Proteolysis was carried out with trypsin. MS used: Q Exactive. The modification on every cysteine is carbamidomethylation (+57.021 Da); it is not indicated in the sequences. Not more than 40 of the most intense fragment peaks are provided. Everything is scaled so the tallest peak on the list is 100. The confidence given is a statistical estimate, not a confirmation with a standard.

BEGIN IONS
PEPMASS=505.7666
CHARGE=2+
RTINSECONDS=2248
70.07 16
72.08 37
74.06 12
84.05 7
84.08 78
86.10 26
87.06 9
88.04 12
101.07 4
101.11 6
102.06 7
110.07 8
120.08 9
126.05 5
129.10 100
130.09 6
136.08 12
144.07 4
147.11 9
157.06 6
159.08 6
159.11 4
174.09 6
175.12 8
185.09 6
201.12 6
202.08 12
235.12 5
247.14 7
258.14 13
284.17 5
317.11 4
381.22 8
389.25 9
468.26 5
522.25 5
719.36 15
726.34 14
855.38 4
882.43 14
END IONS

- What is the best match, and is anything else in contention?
  NSDIISPHK, 0.99

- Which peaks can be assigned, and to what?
  immonium P = 70.07, immonium K-NH3 = 84.08, immonium L/I = 86.10, a1 = 87.06, immonium D = 88.04, immonium K = 101.11, immonium H = 110.07, y1-H2O = 129.10, y1-NH3 = 130.09, y1 = 147.11, a2 = 174.09, b2 = 202.08, y2 = 284.17, b3 = 317.11, y3 = 381.22, y4 = 468.26